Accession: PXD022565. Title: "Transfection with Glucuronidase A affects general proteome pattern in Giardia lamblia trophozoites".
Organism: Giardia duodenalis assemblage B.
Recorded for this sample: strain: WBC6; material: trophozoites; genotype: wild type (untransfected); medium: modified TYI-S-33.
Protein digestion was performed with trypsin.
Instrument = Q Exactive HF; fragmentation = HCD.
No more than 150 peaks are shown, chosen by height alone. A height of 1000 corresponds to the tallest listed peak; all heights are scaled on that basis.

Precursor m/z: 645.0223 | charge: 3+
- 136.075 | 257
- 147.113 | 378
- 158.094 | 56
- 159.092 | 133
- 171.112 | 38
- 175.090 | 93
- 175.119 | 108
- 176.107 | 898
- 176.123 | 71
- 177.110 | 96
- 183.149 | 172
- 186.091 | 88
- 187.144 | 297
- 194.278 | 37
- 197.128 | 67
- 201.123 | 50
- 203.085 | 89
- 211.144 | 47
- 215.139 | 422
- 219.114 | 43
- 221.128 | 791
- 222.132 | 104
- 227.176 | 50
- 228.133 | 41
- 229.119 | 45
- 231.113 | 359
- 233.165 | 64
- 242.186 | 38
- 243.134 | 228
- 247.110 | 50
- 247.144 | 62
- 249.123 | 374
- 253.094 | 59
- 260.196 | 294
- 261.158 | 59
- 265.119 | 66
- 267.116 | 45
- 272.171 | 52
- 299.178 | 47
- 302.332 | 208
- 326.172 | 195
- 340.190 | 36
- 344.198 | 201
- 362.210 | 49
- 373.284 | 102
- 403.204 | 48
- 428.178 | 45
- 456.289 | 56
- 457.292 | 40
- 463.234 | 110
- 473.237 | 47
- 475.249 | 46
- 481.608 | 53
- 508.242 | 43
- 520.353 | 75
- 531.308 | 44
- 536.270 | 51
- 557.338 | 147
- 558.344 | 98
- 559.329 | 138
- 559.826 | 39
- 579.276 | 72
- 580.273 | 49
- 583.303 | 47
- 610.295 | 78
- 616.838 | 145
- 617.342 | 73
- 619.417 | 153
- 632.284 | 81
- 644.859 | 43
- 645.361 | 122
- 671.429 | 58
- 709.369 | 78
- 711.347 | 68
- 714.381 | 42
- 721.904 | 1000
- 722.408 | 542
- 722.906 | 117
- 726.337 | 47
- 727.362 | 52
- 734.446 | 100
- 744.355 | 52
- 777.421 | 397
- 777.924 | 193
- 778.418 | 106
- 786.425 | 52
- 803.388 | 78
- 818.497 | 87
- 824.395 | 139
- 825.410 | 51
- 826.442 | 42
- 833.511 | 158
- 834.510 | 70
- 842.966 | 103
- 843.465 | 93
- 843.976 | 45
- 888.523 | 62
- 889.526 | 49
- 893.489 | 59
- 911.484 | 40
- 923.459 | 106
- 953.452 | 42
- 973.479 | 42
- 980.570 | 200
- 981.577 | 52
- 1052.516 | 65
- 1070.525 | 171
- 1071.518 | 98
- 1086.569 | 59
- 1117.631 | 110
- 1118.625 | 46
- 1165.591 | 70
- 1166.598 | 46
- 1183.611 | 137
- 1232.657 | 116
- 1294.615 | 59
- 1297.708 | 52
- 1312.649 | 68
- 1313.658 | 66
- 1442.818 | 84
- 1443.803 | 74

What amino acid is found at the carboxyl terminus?
Residue: lysine (K).

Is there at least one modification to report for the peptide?
No reportable modification.

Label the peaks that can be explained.
- y1 +K, 147.113
- y2 +I, 260.196
- y3 +L, 373.284
- y3^2, 187.144
- y4 +F, 520.353
- y5 +V, 619.417
- y6 +D, 734.446
- y7 +V, 833.511
- y8 +F, 980.570
- y9 +H, 1117.631
- y9^2, 559.329
- y10 +D, 1232.657
- y10^2, 616.838
- y12 +PI, 1442.818
- y12^2, 721.904
- y13^2 +E, 786.425
- y14^2 +L, 842.966
- y15^2 +T, 893.489
- b2 +FT, 249.123
- b3 +L, 362.210
- y2-18, 242.186
- y13-18^2, 777.421
- b2-18, 231.113
- b3-18, 344.198
- b4-18, 473.237
- a2, 221.128
- int. PI-28, 183.149
- int. TL-18, 197.128
- int. ID-28, 201.123
- int. PI, 211.144
- int. TL, 215.139
- int. LI, 227.176
- int. ID, 229.119
- int. FL-28, 233.165
- int. LE, 243.134
- int. FV, 247.144
- int. DH, 253.094
- int. FL, 261.158
- int. PID, 326.172
- int. PIDHF, 610.295
- int. PIDHFV, 709.369
- a2 M+1, 222.132
- y9^2 M+1, 559.826
- y10^2 M+1, 617.342
- y12^2 M+1, 722.408
- y12^2 M+2, 722.906
- y13-18^2 M+1, 777.924
- y7 M+1, 834.510
- y14^2 M+1, 843.465
- y8 M+1, 981.577
- y9 M+1, 1118.625

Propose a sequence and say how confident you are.
1. FTLEPIDHFVDVFLIK [secure, 99%]

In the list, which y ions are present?
y1, y2, y3, y4, y5, y6, y7, y8, y9, y10, y12, y13, y14 and y15.

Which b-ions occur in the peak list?
b2 and b3.